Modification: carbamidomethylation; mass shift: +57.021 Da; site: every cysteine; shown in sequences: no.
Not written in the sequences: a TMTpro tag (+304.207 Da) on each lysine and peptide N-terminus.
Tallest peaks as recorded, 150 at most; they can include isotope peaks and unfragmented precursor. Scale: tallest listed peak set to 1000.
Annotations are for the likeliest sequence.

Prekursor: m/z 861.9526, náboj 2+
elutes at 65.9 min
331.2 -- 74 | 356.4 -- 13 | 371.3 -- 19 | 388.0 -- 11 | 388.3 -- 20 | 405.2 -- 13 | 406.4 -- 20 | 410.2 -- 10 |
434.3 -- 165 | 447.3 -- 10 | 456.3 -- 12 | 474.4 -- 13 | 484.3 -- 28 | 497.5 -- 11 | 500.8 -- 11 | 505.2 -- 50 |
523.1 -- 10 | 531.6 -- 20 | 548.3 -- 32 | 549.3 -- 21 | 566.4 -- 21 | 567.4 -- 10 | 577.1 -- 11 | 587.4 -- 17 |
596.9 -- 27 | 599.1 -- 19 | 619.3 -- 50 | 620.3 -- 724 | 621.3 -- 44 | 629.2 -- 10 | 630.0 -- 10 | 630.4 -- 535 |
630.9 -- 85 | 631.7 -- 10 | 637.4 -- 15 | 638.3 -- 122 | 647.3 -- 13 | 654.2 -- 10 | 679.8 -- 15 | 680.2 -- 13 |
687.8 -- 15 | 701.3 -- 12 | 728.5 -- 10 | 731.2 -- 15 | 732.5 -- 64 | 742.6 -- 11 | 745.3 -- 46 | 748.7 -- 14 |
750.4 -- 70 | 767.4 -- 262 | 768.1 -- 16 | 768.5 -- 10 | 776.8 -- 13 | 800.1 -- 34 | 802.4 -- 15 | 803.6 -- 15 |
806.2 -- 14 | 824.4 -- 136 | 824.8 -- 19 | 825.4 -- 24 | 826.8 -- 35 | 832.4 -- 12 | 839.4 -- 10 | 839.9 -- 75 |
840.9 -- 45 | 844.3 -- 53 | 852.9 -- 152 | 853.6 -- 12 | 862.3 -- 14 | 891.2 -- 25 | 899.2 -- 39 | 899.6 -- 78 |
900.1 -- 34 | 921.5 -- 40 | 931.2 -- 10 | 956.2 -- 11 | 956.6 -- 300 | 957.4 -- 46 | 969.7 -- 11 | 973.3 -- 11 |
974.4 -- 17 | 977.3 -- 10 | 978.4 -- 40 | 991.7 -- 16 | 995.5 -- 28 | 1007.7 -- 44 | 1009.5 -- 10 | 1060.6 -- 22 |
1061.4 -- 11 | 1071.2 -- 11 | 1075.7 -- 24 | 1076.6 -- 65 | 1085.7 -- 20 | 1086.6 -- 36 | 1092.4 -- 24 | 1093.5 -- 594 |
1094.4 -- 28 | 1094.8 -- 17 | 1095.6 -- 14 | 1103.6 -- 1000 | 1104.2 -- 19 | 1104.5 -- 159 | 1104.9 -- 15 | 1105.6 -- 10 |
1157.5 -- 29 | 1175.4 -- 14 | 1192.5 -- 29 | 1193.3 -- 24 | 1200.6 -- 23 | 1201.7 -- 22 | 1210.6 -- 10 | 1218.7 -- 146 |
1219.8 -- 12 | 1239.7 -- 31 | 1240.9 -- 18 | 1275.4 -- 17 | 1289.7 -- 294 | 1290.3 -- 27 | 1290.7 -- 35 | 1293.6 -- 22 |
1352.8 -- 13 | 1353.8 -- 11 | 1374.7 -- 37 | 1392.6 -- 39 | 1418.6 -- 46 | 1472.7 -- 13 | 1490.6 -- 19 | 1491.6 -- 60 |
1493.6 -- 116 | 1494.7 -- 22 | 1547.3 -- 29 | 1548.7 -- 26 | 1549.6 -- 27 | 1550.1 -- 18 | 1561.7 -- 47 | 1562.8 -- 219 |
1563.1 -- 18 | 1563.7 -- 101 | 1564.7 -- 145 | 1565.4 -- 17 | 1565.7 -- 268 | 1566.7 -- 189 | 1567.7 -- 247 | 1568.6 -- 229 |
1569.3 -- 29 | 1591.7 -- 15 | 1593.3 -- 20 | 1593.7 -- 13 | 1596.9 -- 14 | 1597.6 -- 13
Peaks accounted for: 331.2 is y3 +VGR, 630.4 is y6 +VTV, 899.6 is y9 +PGD, 956.6 is y10 +G, 1103.6 is y11 +F, 1218.7 is y12 +D, 1289.7 is y13 +A, 434.3 is b1 +E, 505.2 is b2 +A, 620.3 is b3 +D, 767.4 is b4 +F, 824.4 is b5 +G, 921.5 is b6 +P, 978.4 is b7 +G, 1093.5 is b8 +D, 1192.5 is b9 +V, 1293.6 is b10 +T, 1392.6 is b11 +V, 1548.7 is b13 +VG, 1086.6 is y11-NH3, 1200.6 is y12-H2O, 1374.7 is b11-H2O, 852.9 is precursor-H2O++, 621.3 is b3 isotope, 1094.4 is b8 isotope, 1201.7 is y12-H2O isotope, 1219.8 is y12 isotope, 1549.6 is b13 isotope
Best hit: EADFGPGDVTVVGR
P(correct): 99%
PTMs: only the fixed ones
Precursor error: -0.1 ppm
Backbone bonds with an ion: 12 of 13
Observed mass: 1721.891 Da

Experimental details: The biological material was derived from Streptomyces formicae. Experimental condition: material: whole-cell biomass; medium: SFM agar; time: 5 days growth. Proteolytic enzyme: trypsin. The mass spectrometer used was Orbitrap Eclipse, with CID as the fragmentation method. Fragments were measured at unit resolution, so match them within 0.5 m/z.